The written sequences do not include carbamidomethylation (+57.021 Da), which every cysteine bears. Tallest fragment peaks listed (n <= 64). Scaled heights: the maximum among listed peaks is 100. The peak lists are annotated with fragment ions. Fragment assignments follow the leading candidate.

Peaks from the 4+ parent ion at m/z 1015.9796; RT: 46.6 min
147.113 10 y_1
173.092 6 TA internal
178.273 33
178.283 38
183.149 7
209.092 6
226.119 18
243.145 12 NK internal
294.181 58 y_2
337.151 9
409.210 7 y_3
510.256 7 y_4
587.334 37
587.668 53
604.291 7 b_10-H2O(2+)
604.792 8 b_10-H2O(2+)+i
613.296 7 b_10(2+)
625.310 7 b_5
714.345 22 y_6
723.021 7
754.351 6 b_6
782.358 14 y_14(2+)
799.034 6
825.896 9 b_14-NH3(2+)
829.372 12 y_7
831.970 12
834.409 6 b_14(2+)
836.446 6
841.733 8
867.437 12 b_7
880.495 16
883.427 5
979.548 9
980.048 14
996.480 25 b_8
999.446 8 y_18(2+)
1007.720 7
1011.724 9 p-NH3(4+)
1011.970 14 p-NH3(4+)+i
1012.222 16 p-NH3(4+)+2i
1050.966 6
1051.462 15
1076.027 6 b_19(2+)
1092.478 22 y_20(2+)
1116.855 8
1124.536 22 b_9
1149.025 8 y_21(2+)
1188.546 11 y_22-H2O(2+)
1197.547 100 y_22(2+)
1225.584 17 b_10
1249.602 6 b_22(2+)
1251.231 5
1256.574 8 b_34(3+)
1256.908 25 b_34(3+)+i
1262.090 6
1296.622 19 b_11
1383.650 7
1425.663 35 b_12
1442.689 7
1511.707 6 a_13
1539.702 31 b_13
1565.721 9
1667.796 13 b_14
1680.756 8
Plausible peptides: {"YSAFRELEQTAENKPLGESFAEFRSAGTDDGFTDFK": "99%"}
PTMs: none | Chemical formula: C180H262N46O62 | Backbone bonds with an ion: 21 of 35 | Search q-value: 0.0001 | Protein: Synergin gamma (SYNRG, Q9UMZ2) | Location: 539-574 | Protein's organism: Homo sapiens

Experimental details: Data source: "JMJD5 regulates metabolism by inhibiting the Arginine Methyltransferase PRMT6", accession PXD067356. The study covers Homo sapiens and Mus musculus. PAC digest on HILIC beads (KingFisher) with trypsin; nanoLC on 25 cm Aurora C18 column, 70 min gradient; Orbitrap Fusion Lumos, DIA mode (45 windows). Sample conditions: genotype: JMJD5 wild type. The proteins were cleaved with trypsin. The fragmentation method was HCD, and the measurements were made on Orbitrap Fusion Lumos.